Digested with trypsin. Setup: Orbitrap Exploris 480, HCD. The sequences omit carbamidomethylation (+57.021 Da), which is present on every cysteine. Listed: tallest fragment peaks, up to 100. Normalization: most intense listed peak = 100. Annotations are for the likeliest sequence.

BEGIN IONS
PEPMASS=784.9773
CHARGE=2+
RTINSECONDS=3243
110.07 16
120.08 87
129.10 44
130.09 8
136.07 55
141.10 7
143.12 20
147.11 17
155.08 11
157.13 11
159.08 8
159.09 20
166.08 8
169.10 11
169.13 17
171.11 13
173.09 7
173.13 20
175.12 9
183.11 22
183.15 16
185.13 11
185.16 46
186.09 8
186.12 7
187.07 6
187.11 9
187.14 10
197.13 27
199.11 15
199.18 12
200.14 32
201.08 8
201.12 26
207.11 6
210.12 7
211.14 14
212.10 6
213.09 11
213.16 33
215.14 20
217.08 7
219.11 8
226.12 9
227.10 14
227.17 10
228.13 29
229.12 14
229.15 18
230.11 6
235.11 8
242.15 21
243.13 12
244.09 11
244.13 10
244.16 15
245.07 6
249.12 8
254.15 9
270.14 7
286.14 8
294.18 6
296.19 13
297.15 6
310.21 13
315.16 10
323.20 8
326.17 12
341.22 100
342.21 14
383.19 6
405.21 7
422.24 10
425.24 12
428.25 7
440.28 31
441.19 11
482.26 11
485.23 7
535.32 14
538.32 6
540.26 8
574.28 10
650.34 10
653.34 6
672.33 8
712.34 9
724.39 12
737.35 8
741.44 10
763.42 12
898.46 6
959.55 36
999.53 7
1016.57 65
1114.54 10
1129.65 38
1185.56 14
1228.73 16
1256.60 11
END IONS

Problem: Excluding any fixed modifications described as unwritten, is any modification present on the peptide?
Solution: No, none.

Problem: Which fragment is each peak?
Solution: 120.08 -> immonium F; 129.10 -> y1-H2O; 130.09 -> y1-NH3; 147.11 -> y1; 185.16 -> a2; 213.16 -> b2; 254.15 -> internal GPV; 294.18 -> y2; 310.21 -> internal PVL; 323.20 -> b3-H2O; 341.22 -> b3; 405.21 -> y3-NH3; 422.24 -> y3; 425.24 -> internal PVLD; 440.28 -> b4; 535.32 -> y4; 538.32 -> internal PVLDI; 650.34 -> y5; 763.42 -> y6; 959.55 -> y8; 1016.57 -> y9; 1129.65 -> y10; 1228.73 -> y11

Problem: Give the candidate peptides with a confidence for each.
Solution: VIQVIGPVLDIQFK
Reliability: 99%
Could also be: n/a

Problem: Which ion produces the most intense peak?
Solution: m/z 341.22 is identified as b3, representing the first 3 residues (VIQ), charge 1+.